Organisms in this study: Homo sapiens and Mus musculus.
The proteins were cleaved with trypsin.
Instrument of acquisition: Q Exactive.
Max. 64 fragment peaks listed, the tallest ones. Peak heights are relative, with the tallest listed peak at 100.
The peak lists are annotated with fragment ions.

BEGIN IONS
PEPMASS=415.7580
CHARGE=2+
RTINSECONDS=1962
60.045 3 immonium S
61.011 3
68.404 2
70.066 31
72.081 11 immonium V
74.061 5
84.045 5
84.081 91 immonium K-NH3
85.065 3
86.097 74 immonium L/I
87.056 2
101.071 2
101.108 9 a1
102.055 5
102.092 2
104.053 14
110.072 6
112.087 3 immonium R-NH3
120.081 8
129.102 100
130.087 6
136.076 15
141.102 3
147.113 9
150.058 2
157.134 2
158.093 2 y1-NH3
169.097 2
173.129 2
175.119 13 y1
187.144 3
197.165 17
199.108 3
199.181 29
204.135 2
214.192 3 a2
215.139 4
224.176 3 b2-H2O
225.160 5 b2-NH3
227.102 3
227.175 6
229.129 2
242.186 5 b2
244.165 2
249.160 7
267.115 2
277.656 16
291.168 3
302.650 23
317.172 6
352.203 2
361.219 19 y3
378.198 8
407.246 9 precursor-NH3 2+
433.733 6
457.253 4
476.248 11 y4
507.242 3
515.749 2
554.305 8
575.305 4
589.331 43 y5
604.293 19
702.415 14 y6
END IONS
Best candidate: KIIDSVR
Reliability: confident, 99%
Close rivals: nothing close
PTMs: none; Chemical formula: C36H67N11O11; Calculated monoisotopic mass: 829.5022 Da; Error: -0.8 ppm; Matched intensity: 43%; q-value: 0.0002; Protein: Cytoplasmic dynein 1 heavy chain 1 (DYNC1H1, Q14204); Protein positions: 2286-2292; Order not shown by the fragments: S5-V6
Further peaks fit a co-eluting peptide: LIPESSGK/2 at m/z 415.74, with 147.113 (y1), 204.135 (y2), 227.175 (b2), 291.168 (y3), 378.198 (y4), 507.242 (y5), 604.293 (y6)